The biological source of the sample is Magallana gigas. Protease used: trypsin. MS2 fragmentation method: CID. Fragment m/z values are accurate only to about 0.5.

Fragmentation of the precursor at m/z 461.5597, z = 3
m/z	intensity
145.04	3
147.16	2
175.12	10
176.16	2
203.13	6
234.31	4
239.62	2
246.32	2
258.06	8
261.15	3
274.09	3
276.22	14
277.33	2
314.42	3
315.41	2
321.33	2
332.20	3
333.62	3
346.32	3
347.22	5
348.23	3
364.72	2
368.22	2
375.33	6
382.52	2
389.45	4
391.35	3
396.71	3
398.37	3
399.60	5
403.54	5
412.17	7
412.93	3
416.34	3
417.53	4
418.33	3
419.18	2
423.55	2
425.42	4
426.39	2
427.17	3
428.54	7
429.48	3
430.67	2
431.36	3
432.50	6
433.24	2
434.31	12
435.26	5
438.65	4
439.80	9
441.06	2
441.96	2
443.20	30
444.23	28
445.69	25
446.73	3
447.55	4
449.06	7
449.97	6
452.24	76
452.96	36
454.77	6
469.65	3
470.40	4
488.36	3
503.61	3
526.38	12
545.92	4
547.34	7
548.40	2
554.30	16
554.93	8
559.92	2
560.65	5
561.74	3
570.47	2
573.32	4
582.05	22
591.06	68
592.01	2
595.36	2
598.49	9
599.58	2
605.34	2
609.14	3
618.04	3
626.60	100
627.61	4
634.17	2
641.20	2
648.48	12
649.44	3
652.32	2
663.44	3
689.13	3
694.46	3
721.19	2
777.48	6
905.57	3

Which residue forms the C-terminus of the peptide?
Lysine (K)

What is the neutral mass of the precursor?
In daltons, 1381.657, from (m/z − 1.00728) × 3.

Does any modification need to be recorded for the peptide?
Negative.

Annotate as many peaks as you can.
147.16: y1 +K
276.22: y2 +E
554.30: y4 +YD
526.38: y8^2
591.06: y9^2 +E
626.60: y10^2 +A
203.13: b2 +MA
332.20: b3 +E
573.32: b5 +LK
582.05: y9-H2O^2
175.12: a2

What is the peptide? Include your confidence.
#1 MAELKQQYDEK (very high)

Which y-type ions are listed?
y1, y2, y4, y8, y9 and y10.

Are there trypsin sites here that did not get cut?
1: after K5.